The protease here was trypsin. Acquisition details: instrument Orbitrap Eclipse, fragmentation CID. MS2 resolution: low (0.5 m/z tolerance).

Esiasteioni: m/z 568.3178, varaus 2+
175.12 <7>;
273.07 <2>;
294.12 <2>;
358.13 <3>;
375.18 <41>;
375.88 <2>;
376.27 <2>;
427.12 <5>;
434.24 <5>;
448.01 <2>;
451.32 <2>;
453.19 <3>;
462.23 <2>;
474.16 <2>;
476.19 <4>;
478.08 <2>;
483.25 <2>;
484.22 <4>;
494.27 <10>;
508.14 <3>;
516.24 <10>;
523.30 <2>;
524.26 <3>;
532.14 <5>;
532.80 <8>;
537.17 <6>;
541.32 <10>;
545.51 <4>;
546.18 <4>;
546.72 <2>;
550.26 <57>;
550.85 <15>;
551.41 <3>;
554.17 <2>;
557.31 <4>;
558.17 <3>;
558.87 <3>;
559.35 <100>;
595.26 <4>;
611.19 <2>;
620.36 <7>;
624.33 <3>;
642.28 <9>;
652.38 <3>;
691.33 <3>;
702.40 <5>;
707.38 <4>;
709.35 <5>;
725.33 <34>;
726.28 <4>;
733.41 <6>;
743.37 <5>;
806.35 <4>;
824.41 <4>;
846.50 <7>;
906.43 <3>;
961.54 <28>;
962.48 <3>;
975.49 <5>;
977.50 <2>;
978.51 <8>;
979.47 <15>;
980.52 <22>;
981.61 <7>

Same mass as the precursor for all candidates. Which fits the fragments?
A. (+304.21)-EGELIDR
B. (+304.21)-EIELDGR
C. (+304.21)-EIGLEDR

It's A: (+304.21)-EGELIDR. Ion types: b and y; matched: 8 for A, 4 for B and 6 for C.

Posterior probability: 95%
Marked peaks:
175.12  y1
273.07  y2-NH3
434.24  b1
516.24  y4
559.35  prec-H2O++
620.36  b3
702.40  y6
733.41  b4
846.50  b5
961.54  b6
962.48  b6 isotope